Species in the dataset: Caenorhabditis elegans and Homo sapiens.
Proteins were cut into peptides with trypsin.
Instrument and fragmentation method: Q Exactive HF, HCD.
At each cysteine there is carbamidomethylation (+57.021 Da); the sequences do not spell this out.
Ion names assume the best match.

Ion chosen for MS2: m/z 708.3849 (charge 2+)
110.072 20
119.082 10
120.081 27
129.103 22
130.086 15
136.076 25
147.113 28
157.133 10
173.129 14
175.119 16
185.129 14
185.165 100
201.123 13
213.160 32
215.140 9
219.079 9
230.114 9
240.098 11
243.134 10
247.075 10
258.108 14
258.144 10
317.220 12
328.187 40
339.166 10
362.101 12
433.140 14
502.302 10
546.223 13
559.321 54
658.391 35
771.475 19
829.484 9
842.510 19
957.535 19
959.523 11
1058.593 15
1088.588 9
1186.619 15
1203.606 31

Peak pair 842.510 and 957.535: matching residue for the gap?
The observed gap, 115.025, agrees with the residue mass of aspartate (D), 115.027.

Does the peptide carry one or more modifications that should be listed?
None.

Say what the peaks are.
[(185.17, "a2"), (559.32, "y6"), (328.19, "b3"), (658.39, "y7"), (213.16, "b2"), (1203.61, "y12"), (147.11, "y1"), (129.10, "y1-H2O"), (842.51, "y9"), (957.54, "y10"), (771.48, "y8"), (130.09, "y1-NH3"), (433.14, "int(DMDA)"), (185.13, "int(AL)"), (362.10, "int(DMD)"), (317.22, "y3"), (502.30, "y5"), (247.08, "int(DM)"), (157.13, "int(AL-CO)"), (1088.59, "y11"), (219.08, "int(DM-CO)")]

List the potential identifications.
LVDMDALVGGQGIK, 99%

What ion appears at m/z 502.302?
The peak at m/z 502.302 is assigned to y5, which represents the last 5 residues (GQGIK), charge 1+.

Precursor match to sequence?
m/z (calc) = 708.3818; error = +4.4 ppm.